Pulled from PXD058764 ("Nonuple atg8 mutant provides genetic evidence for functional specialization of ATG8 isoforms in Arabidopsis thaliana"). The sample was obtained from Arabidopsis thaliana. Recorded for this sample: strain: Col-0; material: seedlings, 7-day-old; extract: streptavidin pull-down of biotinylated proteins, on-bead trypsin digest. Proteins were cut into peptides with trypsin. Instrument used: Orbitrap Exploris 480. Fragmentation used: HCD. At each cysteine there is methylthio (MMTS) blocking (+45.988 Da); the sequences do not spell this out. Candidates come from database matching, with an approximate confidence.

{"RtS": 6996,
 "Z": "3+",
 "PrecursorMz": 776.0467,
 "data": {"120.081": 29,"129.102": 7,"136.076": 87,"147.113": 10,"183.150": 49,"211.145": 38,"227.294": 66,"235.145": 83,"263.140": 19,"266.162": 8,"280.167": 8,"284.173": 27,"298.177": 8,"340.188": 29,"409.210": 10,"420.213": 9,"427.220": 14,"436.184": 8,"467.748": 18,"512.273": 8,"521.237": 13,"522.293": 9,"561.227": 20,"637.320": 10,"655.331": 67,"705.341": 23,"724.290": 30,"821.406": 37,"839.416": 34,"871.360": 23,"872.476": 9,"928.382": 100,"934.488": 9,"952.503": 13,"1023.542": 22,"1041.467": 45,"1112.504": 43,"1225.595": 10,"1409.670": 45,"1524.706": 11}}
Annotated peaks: 147.113 = y1 | 284.173 = y2 | 561.227 = y4 | 724.290 = y5 | 871.360 = y6 | 436.184 = y6^2 | 928.382 = y7 | 1041.467 = y8 | 521.237 = y8^2 | 1112.504 = y9 | 1225.595 = y10 | 1409.670 = y12 | 705.341 = y12^2 | 1524.706 = y13 | 263.140 = b2 | 129.102 = y1-18 | 266.162 = y2-18 | 235.145 = a2 | 183.150 = int(PL-28) | 211.145 = int(PL) | 280.167 = int(PSL-18) | 298.177 = int(PSL) | 340.188 = int(PLE) | 427.220 = int(PLES) | 655.331 = int(PLESLD) | 120.081 = immonium F | 136.076 = immonium Y
Best hit: YVPLESLDPSLALGFYCQHK
How sure: firm
Mass error: +0.4 ppm
Share of listed intensity explained: 77%
Cleavages seen: 12 of 19
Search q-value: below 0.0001
Observed mass: 2325.118 Da